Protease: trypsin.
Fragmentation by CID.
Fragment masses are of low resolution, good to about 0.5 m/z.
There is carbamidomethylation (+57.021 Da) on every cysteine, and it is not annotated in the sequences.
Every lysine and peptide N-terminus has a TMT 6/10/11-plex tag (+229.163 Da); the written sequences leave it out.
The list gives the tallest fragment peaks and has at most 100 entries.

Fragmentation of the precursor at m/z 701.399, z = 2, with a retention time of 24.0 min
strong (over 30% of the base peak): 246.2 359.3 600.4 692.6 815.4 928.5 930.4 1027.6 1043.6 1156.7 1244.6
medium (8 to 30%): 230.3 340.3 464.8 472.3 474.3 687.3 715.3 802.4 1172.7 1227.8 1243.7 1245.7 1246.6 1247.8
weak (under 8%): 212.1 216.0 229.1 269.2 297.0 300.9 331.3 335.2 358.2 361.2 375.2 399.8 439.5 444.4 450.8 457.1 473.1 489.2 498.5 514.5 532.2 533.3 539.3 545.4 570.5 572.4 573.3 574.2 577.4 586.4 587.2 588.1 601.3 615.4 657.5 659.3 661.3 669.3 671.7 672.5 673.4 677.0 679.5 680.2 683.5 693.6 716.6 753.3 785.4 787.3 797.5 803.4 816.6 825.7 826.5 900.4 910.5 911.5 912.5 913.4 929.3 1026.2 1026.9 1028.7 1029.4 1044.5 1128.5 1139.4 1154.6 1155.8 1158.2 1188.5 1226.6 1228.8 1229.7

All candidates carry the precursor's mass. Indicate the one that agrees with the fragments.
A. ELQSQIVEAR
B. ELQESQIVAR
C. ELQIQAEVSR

Choose A, ELQSQIVEAR.

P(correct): 99%
Peak labels:
m/z 1156.7: b8
m/z 1043.6: y9
m/z 246.2: y2
m/z 928.5: b6
m/z 359.3: b1
m/z 815.4: b5
m/z 930.4: y8
m/z 1027.6: b7
m/z 600.4: b3
m/z 692.6: precursor-H2O²⁺
m/z 472.3: b2
m/z 802.4: y7
m/z 1227.8: b9
m/z 687.3: b4
m/z 474.3: y4
m/z 715.3: y6
m/z 331.3: a1
m/z 669.3: b4-H2O
m/z 797.5: b5-H2O
m/z 229.1: y2-NH3
m/z 444.4: a2
m/z 1044.5: y9 M+1
m/z 473.1: b2 M+1
m/z 659.3: a4
m/z 912.5: y8-H2O
m/z 1228.8: b9 M+1
m/z 375.2: y3
m/z 601.3: b3 M+1
m/z 803.4: y7 M+1
m/z 572.4: a3
m/z 910.5: b6-H2O
m/z 929.3: b6 M+1
m/z 1028.7: b7 M+1